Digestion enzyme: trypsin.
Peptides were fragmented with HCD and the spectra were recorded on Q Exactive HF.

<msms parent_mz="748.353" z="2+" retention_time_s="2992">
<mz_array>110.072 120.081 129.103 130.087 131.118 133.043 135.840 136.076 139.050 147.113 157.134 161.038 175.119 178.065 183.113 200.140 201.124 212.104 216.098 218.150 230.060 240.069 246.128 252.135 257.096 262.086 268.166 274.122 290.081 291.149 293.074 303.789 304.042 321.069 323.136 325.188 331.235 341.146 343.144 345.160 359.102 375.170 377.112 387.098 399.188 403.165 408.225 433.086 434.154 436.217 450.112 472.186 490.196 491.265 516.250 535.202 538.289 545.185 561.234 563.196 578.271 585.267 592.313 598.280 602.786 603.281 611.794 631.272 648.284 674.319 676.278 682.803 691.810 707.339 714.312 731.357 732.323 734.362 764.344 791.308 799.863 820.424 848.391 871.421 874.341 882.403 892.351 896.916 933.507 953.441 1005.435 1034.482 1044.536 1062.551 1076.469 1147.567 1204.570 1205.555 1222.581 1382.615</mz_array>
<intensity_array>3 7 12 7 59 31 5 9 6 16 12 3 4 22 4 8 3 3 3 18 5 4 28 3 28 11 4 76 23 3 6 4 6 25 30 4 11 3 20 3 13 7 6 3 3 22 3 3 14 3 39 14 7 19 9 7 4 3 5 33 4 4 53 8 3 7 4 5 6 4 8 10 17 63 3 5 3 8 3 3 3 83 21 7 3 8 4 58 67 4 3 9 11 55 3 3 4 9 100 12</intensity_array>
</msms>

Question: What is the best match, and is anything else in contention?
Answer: IC(+57.02)C(+57.02)ELLDTC(+57.02)LAK
Match probability: 99%

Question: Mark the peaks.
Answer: 129.103 -> y1-H2O | 130.087 -> y1-NH3 | 133.043 -> imm. C(cam) | 147.113 -> y1 | 200.140 -> y2-H2O | 201.124 -> y2-NH3 | 218.150 -> y2 | 246.128 -> a2 | 262.086 -> internal-TC(+57.02) | 274.122 -> b2 | 290.081 -> internal-C(+57.02)E | 293.074 -> internal-C(+57.02)C(+57.02)-CO | 321.069 -> internal-C(+57.02)C(+57.02) | 331.235 -> y3 | 345.160 -> internal-C(+57.02)LA | 359.102 -> internal-DTC(+57.02)-H2O | 375.170 -> internal-TC(+57.02)L | 377.112 -> internal-DTC(+57.02) | 403.165 -> internal-C(+57.02)EL | 434.154 -> b3 | 450.112 -> internal-C(+57.02)C(+57.02)E | 490.196 -> internal-LDTC(+57.02) | 491.265 -> y4 | 516.250 -> internal-C(+57.02)ELL | 535.202 -> a4 | 545.185 -> b4-H2O | 563.196 -> b4 | 592.313 -> y5 | 602.786 -> y10-H2O(2+) | 603.281 -> y10-NH3(2+) | 611.794 -> y10(2+) | 648.284 -> a5 | 676.278 -> b5 | 682.803 -> y11-H2O(2+) | 691.810 -> y11(2+) | 707.339 -> y6 | 820.424 -> y7 | 933.507 -> y8 | 1005.435 -> b8 | 1044.536 -> y9-H2O | 1062.551 -> y9 | 1204.570 -> y10-H2O | 1205.555 -> y10-NH3 | 1222.581 -> y10 | 1382.615 -> y11

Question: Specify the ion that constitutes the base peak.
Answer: Ion y10 is the peak at m/z 1222.581: the last 10 residues (CELLDTCLAK), charge 1+.